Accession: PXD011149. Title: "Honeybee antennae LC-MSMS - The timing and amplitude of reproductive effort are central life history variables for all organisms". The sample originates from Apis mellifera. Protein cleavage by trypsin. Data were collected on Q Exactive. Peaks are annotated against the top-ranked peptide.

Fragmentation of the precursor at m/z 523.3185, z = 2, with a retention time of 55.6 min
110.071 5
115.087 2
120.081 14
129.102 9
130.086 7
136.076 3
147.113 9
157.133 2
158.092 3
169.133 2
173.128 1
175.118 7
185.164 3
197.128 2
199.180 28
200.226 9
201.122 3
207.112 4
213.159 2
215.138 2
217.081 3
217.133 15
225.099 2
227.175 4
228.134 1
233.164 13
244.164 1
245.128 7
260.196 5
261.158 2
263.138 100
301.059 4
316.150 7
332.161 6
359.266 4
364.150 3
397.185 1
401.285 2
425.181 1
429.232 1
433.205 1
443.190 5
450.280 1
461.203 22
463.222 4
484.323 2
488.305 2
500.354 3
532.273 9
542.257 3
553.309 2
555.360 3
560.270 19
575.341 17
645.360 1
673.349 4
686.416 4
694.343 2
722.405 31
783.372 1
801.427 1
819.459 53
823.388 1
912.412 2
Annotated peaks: 120.081 -> Imm-F, 129.102 -> y1-H2O+, 130.086 -> y1-NH3+, 147.113 -> y1+, 199.180 -> a2+, 227.175 -> b2+, 260.196 -> y2+, 316.150 -> int SEV, 332.161 -> int PFS, 359.266 -> y3+, 364.150 -> int FSE, 429.232 -> int SEVI, 461.203 -> int PFSE, 488.305 -> y4+, 560.270 -> int PFSEV, 575.341 -> y5+, 673.349 -> int PFSEVI, 722.405 -> y6+, 819.459 -> y7+
Likeliest peptide: LIPFSEVIK (very strong, 99%)
Modified residues: none | Molecular formula: C51H84N10O13 | Calculated monoisotopic mass: 1044.6219 Da | Matched intensity: 50% | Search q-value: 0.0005 | From protein: long-chain-fatty-acid--CoA ligase (409515, A0A7M7GPZ1) | Protein's organism: Apis mellifera